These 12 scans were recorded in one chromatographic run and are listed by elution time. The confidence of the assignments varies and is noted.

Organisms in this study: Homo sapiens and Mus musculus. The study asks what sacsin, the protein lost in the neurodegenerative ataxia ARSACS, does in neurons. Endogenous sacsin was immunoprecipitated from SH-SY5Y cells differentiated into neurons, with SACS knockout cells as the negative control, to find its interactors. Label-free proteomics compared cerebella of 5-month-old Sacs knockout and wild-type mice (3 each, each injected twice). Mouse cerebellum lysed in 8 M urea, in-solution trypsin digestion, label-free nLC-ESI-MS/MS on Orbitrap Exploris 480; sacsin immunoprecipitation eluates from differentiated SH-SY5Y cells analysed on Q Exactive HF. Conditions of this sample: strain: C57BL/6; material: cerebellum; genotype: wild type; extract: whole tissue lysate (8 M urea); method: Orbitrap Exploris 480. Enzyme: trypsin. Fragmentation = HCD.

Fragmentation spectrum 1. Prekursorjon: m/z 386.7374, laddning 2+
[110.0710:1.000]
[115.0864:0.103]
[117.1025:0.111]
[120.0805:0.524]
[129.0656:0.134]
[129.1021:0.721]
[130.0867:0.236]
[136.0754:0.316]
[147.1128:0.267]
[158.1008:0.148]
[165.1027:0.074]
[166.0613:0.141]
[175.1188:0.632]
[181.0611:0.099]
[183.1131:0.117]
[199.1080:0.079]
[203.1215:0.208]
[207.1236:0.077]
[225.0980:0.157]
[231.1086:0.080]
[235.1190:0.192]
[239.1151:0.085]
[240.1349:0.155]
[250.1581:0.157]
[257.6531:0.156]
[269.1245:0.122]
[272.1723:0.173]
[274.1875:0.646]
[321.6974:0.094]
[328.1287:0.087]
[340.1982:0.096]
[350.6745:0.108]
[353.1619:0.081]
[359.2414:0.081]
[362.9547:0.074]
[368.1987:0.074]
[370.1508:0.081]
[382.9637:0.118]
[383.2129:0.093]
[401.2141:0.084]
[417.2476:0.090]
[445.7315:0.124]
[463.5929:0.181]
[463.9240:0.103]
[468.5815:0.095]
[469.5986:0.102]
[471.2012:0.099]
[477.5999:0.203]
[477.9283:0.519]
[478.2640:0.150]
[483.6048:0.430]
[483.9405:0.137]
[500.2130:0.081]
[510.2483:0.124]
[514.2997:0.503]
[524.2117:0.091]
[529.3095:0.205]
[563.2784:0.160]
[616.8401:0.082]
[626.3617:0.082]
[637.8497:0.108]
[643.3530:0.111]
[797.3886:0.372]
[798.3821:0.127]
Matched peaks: no ion series assigned
ID: no peptide assigned

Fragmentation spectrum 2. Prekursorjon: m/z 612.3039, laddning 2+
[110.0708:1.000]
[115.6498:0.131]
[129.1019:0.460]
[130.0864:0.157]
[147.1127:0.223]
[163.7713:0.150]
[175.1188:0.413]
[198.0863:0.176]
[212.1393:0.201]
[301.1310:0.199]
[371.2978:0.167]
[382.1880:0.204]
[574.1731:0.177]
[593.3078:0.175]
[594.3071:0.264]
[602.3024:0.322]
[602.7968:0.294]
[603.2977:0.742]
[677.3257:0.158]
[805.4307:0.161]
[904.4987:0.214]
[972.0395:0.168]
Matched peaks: no ion series assigned
ID: not identified

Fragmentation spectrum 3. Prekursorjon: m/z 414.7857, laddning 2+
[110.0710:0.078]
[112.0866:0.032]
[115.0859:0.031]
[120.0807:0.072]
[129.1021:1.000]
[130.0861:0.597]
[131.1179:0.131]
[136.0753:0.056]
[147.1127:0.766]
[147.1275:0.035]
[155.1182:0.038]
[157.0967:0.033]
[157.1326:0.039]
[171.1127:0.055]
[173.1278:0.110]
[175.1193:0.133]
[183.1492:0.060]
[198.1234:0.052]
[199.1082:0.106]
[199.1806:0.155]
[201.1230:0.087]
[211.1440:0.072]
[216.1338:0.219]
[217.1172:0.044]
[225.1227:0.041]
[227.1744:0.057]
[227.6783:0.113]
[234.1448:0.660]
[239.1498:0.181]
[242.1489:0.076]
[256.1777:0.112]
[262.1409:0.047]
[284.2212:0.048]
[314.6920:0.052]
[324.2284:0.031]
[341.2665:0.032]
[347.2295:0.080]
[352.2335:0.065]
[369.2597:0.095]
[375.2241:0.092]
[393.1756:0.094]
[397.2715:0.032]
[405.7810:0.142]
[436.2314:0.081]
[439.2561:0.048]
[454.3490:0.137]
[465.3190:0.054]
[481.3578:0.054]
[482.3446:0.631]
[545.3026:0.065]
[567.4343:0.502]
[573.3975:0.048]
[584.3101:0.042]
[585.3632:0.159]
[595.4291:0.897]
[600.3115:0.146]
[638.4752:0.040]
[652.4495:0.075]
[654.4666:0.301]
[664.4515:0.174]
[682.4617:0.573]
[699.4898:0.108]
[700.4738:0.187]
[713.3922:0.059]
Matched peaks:
- y1 +K, 147.1127
- y2 +S, 234.1448
- y3 +L, 347.2295
- y5 +LL, 573.3975
- b2 +VR, 256.1777
- b3 +L, 369.2597
- b4 +L, 482.3446
- b5 +L, 595.4291
- b6 +S, 682.4617
- y1-H2O, 129.1021
- y1-NH3, 130.0861
- y2-H2O, 216.1338
- y2-NH3, 217.1172
- b2-NH3, 239.1498
- b3-NH3, 352.2335
- b4-NH3, 465.3190
- b6-H2O, 664.4515
- a3, 341.2665
- a4, 454.3490
- a5, 567.4343
- a6, 654.4666
- p-H2O++, 405.7810
- internal LS-CO, 173.1278
- internal LL-CO, 199.1806
- internal LS, 201.1230
- internal LL, 227.1744
- imm R-NH3, 112.0866
ID: VRLLLSK
Estimated confidence: 0.75
Alternative assignments: none

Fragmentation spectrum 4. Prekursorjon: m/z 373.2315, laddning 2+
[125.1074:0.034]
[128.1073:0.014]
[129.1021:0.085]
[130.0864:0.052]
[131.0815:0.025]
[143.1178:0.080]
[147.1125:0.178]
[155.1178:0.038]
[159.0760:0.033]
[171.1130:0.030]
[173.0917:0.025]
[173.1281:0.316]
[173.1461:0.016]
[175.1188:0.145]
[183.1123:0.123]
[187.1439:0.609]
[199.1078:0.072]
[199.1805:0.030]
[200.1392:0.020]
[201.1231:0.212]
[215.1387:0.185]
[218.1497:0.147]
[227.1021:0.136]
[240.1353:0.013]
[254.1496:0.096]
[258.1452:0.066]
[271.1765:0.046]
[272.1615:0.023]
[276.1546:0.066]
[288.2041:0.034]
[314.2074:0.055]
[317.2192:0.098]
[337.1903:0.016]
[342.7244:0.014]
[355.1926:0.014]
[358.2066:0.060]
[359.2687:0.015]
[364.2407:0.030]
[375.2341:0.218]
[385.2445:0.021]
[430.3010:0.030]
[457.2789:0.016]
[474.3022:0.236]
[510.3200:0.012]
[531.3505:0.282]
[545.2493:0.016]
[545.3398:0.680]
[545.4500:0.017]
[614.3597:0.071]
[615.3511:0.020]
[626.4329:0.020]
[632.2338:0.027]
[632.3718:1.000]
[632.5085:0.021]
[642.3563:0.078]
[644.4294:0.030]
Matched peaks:
- y1 +R, 175.1188
- y2 +L, 288.2041
- y3 +S, 375.2341
- y4 +V, 474.3022
- y5 +A, 545.3398
- y6 +S, 632.3718
- b2 +LS, 201.1231
- b3 +A, 272.1615
- y2-NH3, 271.1765
- y3-NH3, 358.2066
- y4-NH3, 457.2789
- y6-H2O, 614.3597
- y6-NH3, 615.3511
- b2-H2O, 183.1123
- b3-H2O, 254.1496
- a2, 173.1281
- internal SA-CO, 131.0815
- internal AV-CO, 143.1178
- internal SA, 159.0760
- internal AV, 171.1130
- internal SAV-H2O, 240.1353
- internal SAV, 258.1452
ID: LSAVSLR
Estimated confidence: 0.95
Alternative assignments: none
Formula: C32H60N10O10
Error: -1.3 ppm
Explained intensity: 59%
Residues the ladder does not order: none

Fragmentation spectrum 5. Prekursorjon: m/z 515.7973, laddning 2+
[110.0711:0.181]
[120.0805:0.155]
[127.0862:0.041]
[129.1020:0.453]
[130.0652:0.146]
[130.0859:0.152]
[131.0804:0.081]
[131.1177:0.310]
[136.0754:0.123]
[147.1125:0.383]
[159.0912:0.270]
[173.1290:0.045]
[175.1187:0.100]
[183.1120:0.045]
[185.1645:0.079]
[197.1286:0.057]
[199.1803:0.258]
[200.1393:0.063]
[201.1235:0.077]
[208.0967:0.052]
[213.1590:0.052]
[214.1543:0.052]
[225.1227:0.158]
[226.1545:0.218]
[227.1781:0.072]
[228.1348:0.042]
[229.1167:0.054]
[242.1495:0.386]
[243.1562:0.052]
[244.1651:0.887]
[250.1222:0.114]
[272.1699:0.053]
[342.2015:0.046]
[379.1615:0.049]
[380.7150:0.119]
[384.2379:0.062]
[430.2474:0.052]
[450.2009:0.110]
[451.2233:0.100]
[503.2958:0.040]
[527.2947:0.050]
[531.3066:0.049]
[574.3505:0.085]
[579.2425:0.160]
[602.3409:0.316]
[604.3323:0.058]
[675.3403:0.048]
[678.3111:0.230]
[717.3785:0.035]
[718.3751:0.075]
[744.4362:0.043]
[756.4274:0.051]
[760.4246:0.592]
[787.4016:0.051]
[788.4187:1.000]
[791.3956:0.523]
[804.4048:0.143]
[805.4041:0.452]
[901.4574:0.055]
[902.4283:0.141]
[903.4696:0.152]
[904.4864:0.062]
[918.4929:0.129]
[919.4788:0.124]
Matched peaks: no ion series assigned
ID: no confident match

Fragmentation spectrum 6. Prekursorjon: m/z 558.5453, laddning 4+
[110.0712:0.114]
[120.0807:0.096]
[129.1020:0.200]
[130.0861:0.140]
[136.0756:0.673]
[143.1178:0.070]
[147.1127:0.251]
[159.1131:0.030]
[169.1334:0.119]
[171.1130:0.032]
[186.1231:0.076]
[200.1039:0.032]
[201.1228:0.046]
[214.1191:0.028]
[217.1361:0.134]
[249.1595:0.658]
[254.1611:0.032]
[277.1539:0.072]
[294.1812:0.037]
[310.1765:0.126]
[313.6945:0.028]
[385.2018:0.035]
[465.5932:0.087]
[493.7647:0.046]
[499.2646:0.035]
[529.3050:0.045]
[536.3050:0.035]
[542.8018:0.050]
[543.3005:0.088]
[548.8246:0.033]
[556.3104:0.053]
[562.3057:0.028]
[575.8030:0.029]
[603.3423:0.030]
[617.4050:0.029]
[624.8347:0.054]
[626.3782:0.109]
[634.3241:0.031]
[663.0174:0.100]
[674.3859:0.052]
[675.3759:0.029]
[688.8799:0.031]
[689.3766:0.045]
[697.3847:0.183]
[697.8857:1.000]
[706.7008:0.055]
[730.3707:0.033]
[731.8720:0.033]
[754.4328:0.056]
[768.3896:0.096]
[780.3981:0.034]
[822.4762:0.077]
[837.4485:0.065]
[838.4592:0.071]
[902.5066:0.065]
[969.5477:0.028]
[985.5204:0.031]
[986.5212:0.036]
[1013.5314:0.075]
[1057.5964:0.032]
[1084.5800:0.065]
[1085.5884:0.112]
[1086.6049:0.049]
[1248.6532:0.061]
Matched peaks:
- y1 +K, 147.1127
- y5, 603.3423
- y6 +A, 674.3859
- y7 +Y, 837.4485
- y13++, 730.3707
- y18+++, 663.0174
- y19+++ +M, 706.7008
- y1-H2O, 129.1020
- y1-NH3, 130.0861
- y9-H2O, 1013.5314
- y18-NH3++, 985.5204
- a2, 217.1361
- imm H, 110.0712
- imm Y, 136.0756
ID: IMSVANRLVESGHYASQQIK
Estimated confidence: 0.90
Alternative assignments: none
Formula: C96H159N29O30S
Error: -0.3 ppm
Explained intensity: 31%
Residues the ladder does not order: S3-R7, L8-H13, S16-I19

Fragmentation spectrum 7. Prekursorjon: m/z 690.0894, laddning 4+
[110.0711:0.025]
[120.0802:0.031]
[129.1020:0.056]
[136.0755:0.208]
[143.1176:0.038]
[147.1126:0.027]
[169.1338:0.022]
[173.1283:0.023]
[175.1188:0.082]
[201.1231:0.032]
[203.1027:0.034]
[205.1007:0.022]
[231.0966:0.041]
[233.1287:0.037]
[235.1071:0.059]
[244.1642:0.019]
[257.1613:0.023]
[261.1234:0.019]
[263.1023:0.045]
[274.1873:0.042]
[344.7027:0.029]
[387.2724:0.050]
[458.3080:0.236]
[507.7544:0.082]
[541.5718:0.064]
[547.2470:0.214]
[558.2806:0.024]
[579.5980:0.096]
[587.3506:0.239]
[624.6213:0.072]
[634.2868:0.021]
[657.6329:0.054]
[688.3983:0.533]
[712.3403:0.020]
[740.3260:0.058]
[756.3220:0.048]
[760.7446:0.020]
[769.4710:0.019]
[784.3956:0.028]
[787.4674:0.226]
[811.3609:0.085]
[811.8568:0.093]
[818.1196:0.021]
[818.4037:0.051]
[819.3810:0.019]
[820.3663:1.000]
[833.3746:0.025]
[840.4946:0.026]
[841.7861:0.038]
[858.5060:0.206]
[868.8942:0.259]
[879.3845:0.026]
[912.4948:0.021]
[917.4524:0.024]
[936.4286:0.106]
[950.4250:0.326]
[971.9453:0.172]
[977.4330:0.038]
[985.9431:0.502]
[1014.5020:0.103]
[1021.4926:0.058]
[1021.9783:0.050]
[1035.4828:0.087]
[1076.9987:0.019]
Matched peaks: no ion series assigned
ID: no confident match

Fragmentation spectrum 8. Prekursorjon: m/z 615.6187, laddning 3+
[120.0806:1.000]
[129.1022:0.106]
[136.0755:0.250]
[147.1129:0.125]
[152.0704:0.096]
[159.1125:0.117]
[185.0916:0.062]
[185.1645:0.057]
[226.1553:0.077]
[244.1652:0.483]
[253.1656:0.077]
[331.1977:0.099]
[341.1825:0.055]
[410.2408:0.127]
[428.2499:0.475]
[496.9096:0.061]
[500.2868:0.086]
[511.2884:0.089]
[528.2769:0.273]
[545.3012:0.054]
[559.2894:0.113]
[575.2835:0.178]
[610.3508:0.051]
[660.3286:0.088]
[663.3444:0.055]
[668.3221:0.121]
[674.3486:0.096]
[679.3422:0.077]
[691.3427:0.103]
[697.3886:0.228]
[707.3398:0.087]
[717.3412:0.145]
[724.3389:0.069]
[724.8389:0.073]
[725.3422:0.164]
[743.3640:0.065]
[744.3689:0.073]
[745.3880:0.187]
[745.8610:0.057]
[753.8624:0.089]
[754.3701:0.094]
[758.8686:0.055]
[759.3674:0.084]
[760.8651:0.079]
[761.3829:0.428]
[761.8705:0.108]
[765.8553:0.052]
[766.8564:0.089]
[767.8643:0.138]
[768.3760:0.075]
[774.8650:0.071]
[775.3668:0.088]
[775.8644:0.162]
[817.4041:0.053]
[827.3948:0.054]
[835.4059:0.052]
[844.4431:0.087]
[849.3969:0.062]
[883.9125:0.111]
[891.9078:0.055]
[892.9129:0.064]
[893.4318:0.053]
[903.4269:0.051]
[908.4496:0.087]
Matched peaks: no ion series assigned
ID: none found

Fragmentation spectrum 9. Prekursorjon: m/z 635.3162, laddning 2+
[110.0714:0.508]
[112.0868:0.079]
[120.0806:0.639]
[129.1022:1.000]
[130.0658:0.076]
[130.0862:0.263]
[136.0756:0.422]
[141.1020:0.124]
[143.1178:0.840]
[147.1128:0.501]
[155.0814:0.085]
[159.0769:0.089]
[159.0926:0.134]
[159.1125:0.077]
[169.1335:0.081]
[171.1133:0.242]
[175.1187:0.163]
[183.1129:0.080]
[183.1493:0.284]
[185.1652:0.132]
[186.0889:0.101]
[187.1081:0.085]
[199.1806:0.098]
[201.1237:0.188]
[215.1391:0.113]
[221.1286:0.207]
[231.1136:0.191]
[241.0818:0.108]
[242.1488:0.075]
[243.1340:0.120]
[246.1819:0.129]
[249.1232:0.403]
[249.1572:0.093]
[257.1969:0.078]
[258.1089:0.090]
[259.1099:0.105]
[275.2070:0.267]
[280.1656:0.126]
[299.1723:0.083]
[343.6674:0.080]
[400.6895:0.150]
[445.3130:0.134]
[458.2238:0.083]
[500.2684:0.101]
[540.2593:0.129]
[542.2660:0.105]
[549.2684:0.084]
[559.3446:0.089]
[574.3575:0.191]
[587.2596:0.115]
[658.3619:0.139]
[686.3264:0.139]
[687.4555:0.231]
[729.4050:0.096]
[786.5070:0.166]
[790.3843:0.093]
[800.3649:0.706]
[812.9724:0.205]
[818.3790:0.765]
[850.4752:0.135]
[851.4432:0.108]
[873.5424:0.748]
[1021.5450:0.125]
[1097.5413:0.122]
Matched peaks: no ion series assigned
ID: unidentified

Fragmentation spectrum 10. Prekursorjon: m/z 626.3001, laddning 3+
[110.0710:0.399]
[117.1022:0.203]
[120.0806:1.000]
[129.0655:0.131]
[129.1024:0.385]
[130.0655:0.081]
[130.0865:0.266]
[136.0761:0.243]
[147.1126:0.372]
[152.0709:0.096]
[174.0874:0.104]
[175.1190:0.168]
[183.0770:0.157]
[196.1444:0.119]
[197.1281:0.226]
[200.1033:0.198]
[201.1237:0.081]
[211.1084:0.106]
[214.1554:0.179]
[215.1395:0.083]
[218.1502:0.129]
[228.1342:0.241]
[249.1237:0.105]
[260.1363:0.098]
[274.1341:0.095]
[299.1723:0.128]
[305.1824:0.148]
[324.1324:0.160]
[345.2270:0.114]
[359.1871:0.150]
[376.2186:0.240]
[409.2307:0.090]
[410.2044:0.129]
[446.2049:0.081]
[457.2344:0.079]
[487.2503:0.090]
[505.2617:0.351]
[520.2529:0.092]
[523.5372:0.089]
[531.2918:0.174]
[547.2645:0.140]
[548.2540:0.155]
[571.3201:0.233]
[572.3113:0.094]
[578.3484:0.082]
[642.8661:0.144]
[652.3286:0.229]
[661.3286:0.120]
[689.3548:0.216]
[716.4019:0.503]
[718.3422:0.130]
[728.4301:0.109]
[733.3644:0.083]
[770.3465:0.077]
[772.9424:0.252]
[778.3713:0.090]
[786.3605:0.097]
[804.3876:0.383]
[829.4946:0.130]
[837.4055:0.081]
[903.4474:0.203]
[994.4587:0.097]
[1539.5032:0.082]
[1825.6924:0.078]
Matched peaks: no ion series assigned
ID: unknown

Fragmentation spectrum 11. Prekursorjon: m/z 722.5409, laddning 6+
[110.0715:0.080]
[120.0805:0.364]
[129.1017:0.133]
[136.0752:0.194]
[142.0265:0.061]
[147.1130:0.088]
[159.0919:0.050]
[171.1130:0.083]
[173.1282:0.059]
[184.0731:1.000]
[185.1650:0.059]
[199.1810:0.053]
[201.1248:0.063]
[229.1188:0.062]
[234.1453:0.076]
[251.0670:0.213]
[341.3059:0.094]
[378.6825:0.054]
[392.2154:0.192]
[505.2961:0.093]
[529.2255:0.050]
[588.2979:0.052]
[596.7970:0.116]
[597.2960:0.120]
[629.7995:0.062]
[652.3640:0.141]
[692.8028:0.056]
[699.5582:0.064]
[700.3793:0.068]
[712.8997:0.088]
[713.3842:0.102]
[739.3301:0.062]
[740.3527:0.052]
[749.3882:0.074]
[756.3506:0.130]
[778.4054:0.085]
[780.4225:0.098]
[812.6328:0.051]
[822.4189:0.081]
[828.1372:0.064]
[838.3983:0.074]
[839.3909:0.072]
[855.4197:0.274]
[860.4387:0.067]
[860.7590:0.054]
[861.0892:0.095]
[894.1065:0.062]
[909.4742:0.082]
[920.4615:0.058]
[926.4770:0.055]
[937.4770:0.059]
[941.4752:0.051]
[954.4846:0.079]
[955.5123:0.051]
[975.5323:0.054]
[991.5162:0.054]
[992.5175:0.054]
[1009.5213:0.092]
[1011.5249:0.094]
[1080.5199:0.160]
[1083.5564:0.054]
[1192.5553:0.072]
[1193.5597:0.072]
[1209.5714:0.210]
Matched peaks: no ion series assigned
ID: unassigned
A peptide near this m/z would explain some peaks: LGEDNINVVEGNEQFISASK (3+), giving y1 147.1130, b2 171.1130, y2 234.1453, y4 392.2154, y5 505.2961, b5 529.2255, y6 652.3640, b7 756.3506, y7 780.4225, b8 855.4197, b9 954.4846, y11 1209.5714

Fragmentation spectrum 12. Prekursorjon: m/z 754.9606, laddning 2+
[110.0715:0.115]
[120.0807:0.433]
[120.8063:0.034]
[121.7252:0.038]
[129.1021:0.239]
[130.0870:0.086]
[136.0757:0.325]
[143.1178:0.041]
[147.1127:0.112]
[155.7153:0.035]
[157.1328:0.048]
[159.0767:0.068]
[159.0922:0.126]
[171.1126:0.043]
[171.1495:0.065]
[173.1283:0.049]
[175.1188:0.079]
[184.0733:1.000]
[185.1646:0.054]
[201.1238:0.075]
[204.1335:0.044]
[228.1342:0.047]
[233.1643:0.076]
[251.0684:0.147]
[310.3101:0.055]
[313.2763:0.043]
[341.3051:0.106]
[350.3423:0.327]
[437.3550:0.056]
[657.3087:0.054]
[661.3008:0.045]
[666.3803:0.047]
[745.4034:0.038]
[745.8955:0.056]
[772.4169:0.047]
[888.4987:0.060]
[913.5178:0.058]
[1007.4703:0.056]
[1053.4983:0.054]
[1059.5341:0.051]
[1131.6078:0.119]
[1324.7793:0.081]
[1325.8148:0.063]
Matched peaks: no ion series assigned
ID: unassigned